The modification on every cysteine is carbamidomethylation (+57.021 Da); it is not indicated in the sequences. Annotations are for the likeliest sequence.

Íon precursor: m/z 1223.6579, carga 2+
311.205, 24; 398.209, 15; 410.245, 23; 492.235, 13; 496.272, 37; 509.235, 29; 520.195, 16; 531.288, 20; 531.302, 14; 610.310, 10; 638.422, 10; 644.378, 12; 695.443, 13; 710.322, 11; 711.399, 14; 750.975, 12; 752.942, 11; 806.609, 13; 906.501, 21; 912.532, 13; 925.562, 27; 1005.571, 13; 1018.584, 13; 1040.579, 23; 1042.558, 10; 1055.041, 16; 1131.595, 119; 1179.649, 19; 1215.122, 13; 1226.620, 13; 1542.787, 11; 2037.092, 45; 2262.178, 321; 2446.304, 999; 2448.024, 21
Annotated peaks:
| m/z | ion |
|---|---|
| 410.25 | b5 |
| 509.24 | internal PGAPAD |
| 531.29 | y5 |
| 644.38 | y6 |
| 925.56 | y9 |
| 1018.58 | b11 |
| 1040.58 | y10 |
| 1131.60 | y22(2+) |
| 1215.12 | parent-NH3(2+) |
| 2037.09 | y19 |
| 2262.18 | y22 |
| 2446.30 | parent |
Suggested sequence: LAPGAPADLVLCDIDAPIIVDAAR, good
Modified residues: only the fixed ones | Chemical formula: C108H180N28O34S | Monoisotopic mass: 2445.2937 Da | Precursor mass error: +3.1 ppm | Intensity explained: 82% | Precursor neutral mass: 2445.301 Da | Residues the ladder does not order: L1-A2, P3-A5, P6-L11, C12-I14, A16-I18, V20-R24

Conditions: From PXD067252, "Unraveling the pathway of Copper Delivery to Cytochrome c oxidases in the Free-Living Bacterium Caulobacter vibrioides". The origin of the sample is Caulobacter vibrioides NA1000. The sample: strain: NA1000; material: whole cells. The peptides result from digestion with trypsin. The data come from timsTOF Pro.